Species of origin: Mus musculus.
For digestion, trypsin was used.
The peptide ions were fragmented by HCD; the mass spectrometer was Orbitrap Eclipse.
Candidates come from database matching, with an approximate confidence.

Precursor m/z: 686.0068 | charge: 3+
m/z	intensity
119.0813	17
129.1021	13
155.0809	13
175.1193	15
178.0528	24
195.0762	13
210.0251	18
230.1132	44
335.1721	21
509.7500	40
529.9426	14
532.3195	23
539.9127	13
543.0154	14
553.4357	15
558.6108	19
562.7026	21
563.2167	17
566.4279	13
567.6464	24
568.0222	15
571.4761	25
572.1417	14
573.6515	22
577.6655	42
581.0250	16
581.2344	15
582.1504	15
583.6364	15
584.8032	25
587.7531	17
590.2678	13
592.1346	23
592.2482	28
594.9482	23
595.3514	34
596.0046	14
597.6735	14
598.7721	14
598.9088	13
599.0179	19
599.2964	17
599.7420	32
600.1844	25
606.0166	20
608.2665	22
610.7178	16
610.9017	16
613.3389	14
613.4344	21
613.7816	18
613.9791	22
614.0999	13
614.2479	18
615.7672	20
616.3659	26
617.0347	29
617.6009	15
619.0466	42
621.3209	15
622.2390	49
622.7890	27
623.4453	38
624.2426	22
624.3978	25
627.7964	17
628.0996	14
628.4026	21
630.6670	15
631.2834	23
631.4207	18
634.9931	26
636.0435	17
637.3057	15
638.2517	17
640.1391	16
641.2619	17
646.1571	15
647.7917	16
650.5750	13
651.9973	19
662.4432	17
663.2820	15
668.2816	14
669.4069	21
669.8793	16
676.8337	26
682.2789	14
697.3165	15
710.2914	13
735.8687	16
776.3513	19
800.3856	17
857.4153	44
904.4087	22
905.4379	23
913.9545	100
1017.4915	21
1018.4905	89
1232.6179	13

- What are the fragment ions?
  y1 +R (175.1193), y6 (776.3513), y7 +Q (904.4087), y8 +L (1017.4915), y10 +SK (1232.6179), y12++ +TH (735.8687), y13++ +E (800.3856), y14++ +N (857.4153), y15++ +L (913.9545), b2 +TQ (230.1132), y11-NH3++ (676.8337), y15-NH3++ (905.4379)

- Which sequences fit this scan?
  TQLNETHSKLQNEQTER
Est. probability: 99%